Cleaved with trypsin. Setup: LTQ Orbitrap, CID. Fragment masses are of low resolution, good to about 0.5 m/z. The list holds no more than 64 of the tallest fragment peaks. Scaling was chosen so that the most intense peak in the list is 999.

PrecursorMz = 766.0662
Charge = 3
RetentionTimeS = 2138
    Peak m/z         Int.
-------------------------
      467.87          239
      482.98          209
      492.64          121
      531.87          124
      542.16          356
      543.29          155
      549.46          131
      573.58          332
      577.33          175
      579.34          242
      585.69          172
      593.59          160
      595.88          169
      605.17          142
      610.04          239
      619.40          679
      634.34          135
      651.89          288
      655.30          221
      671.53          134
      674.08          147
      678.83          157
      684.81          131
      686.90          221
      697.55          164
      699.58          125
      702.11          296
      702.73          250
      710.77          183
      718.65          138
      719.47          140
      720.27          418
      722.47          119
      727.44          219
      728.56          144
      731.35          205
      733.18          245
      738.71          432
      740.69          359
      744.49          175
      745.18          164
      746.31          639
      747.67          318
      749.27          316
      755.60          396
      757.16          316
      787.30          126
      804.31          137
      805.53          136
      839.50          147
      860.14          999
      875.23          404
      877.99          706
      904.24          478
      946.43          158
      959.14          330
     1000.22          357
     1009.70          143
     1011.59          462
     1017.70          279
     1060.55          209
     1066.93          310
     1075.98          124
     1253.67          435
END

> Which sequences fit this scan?
GNKTM(+15.99)QYIGNITVNGFPGIQK
Estimated confidence: high

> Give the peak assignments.
y5	542.16
y5+i	543.29
b13²⁺	718.65
y7	746.31
b15²⁺	804.31
y8	860.14
y16²⁺	875.23
b16²⁺	877.99
y9	959.14
b19²⁺	1011.59
y10	1060.55